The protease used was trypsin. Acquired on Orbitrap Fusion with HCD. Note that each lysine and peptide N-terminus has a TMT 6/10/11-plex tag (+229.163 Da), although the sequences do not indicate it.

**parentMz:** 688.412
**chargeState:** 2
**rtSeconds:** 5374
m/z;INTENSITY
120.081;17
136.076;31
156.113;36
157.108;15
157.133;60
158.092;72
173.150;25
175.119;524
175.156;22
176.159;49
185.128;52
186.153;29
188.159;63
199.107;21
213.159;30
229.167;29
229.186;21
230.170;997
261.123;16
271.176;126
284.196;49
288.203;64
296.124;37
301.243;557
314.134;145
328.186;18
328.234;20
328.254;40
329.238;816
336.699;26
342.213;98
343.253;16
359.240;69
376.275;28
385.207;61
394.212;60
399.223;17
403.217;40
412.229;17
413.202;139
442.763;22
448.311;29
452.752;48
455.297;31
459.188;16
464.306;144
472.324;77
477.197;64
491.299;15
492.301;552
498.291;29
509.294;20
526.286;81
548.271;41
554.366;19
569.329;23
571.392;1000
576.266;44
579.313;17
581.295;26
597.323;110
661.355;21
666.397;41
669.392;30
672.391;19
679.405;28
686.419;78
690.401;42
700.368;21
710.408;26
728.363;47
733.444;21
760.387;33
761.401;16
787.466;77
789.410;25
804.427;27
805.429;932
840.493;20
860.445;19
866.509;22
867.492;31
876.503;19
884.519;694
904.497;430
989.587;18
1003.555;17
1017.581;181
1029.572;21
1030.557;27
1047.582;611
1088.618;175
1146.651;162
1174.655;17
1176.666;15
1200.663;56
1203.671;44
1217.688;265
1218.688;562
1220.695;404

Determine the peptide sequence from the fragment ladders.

With m/z 688.412 and charge 2+, the precursor has a neutral mass of 1374.809 Da.

The y series is read from the C-terminus and starts from water plus a proton (19.018):
y1 175.119: +156.101 = R
y2 288.203: +113.084 = L/I
y3 359.240: +71.037 = A
y4 472.324: +113.084 = L/I
y5 571.392: +99.068 = V
y6 686.419: +115.027 = D
y7 787.466: +101.047 = T
y8 884.519: +97.053 = P
y9 1047.582: +163.063 = Y
MH+ exceeds the last y ion by 328.23, corresponding to V with the terminal +229.16

b ions read from the N-terminal end; the starting point is a proton (1.007):
b1 329.238: +328.231 = V with the terminal +229.16
b2 492.301: +163.063 = Y
b4 690.401: +198.100 = possibly P + T
b5 805.429: +115.028 = D
b6 904.497: +99.068 = V
b7 1017.581: +113.084 = L/I
b8 1088.618: +71.037 = A
Remainder from the last b ion to MH+ minus water: 269.19 = possibly L/I + R

This spectrum was matched to VYPTDVLAIR, which has a computed mass of 1374.807 Da. Caveat: nothing in these steps tells L from I.

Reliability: 99%
Matched peaks: 175.12 = y1 +R, 288.20 = y2 +I, 359.24 = y3 +A, 472.32 = y4 +L, 571.39 = y5 +V, 686.42 = y6 +D, 787.47 = y7 +T, 884.52 = y8 +P, 442.76 = y8²⁺, 1047.58 = y9 +Y, 329.24 = b1 +V, 492.30 = b2 +Y, 690.40 = b4 +PT, 805.43 = b5 +D, 904.50 = b6 +V, 1017.58 = b7 +L, 1088.62 = b8 +A, 157.11 = y1-H2O, 158.09 = y1-NH3, 271.18 = y2-NH3, 342.21 = y3-NH3, 455.30 = y4-NH3, 554.37 = y5-NH3, 669.39 = y6-NH3, 866.51 = y8-H2O, 867.49 = y8-NH3, 1029.57 = y9-H2O, 1030.56 = y9-NH3, 672.39 = b4-H2O, 301.24 = a1, 464.31 = a2, 876.50 = a6, 989.59 = a7, 679.41 = p-H2O²⁺, 157.13 = int. LA-CO, 185.13 = int. LA, 199.11 = int. PT, 213.16 = int. VL, 261.12 = int. YP, 284.20 = int. VLA, 296.12 = int. PTD-H2O, 314.13 = int. PTD, 328.19 = int. DVL, 399.22 = int. DVLA, 413.20 = int. PTDV, 477.20 = int. YPTD, 526.29 = int. PTDVL, 597.32 = int. PTDVLA, 136.08 = Y immonium, 230.17 = cleaved tag